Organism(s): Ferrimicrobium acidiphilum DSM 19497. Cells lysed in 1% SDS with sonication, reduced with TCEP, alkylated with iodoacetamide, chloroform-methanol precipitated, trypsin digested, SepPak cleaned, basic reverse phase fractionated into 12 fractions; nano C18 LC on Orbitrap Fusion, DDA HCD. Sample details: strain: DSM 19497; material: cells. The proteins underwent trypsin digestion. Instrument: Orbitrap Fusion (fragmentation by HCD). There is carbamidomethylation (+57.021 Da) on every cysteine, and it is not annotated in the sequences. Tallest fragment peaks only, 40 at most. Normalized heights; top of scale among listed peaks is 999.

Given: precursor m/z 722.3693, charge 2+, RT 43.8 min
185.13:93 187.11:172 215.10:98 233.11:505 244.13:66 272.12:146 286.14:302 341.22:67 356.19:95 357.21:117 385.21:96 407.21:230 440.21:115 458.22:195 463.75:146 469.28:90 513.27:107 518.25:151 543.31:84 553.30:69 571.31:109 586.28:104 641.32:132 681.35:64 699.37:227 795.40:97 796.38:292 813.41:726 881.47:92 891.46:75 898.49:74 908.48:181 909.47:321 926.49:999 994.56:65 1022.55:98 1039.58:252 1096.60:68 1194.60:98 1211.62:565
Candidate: IAGSELQNLLGDVD - 99%
Monoisotopic mass: 1442.7253 Da
Intensity explained: 83%
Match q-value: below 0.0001
Taxon: Ferrimicrobium acidiphilum
Order taken from the database: I1-A2, G3-E5, V13-D14
Fragment ions:
m/z 926.49: b9
m/z 813.41: b8
m/z 1211.62: b12
m/z 233.11: y2
m/z 909.47: b9-NH3
m/z 286.14: internal LGD
m/z 796.38: b8-NH3
m/z 1039.58: b10
m/z 699.37: b7
m/z 458.22: b5
m/z 908.48: b9-H2O
m/z 518.25: y5
m/z 272.12: internal GDV
m/z 440.21: b5-H2O
m/z 571.31: b6
m/z 1022.55: b10-NH3
m/z 215.10: y2-H2O
m/z 1194.60: b12-NH3
m/z 795.40: b8-H2O
m/z 385.21: internal LGDV
m/z 356.19: internal LQN
m/z 185.13: b2
m/z 469.28: internal LQNL
m/z 543.31: a6
m/z 898.49: a9
m/z 553.30: b6-H2O
m/z 1096.60: b11
m/z 341.22: internal NLL
m/z 681.35: b7-H2O